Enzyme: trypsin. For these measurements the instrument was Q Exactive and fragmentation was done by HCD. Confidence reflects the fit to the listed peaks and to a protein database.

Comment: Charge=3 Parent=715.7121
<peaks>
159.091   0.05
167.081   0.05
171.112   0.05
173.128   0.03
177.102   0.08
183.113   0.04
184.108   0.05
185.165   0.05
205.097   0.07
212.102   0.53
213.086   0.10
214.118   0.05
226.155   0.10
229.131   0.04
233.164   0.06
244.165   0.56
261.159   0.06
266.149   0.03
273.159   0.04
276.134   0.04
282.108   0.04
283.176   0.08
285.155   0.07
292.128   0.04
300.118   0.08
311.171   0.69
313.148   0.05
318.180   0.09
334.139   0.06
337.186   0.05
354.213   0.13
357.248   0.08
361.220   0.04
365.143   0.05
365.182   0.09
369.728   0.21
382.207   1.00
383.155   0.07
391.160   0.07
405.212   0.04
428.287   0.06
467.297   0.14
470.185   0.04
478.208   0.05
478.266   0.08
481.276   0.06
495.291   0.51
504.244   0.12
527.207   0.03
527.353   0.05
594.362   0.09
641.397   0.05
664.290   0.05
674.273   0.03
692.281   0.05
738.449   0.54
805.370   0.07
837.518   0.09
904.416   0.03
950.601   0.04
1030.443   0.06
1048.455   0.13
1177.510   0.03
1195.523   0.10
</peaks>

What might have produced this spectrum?
  IGFADPDSTSGFLVPNVAIPK [secure]

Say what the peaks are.
b2+ 171.112 | y2-H2O+ 226.155 | y2+ 244.165 | int GFA 276.134 | int PDS-H2O 282.108 | int NVA 285.155 | int SGF 292.128 | int PDS 300.118 | int VPN 311.171 | b3+ 318.180 | int FAD 334.139 | y3+ 357.248 | y7++ 369.728 | int PNVA 382.207 | int GFAD 391.160 | int SGFL 405.212 | y4+ 428.287 | int PNVAI 495.291 | b5+ 504.244 | y5+ 527.353 | y6+ 641.397 | y7+ 738.449 | y8+ 837.518 | y9+ 950.601 | b11-H2O+ 1030.443 | b11+ 1048.455 | b12-H2O+ 1177.510 | b12+ 1195.523